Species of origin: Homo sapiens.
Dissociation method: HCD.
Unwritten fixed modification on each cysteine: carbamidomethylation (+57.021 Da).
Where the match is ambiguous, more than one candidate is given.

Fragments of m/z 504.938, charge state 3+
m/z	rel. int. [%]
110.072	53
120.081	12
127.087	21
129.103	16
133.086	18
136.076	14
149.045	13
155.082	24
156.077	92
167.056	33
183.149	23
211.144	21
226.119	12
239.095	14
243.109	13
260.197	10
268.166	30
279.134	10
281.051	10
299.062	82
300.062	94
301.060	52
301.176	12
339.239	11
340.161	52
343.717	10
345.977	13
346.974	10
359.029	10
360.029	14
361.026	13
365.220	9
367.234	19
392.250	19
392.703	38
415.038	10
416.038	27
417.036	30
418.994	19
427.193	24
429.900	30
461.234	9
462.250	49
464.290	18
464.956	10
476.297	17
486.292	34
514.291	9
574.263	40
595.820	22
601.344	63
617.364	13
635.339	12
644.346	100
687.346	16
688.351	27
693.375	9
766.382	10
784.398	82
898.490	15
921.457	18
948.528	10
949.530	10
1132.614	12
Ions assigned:
110.07,imm H
120.08,imm F
156.08,y_1
226.12,b_3
243.11,y_2
268.17,int(PGL)
340.16,y_3
365.22,int(PPGL)
367.23,int(PGLV)
392.70,y_7²⁺
427.19,y_4
429.90,y_12³⁺
461.23,y_8²⁺
462.25,y_13³⁺
574.26,y_5
595.82,y_11²⁺
601.34,int(PPGLVH)
635.34,y_12-H2O²⁺
644.35,y_12²⁺
687.35,y_6
766.38,y_7-H2O
784.40,y_7
921.46,y_8
Peptide candidates:
- AGPPGLVHPLFSPSH | firm
Elemental formula: C71H105N19O18
Calculated mass: 1511.7885 Da
Intensity explained: 49%
Protein match: Myocyte-specific enhancer factor 2B (MEF2B, Q02080)
Organism: Homo sapiens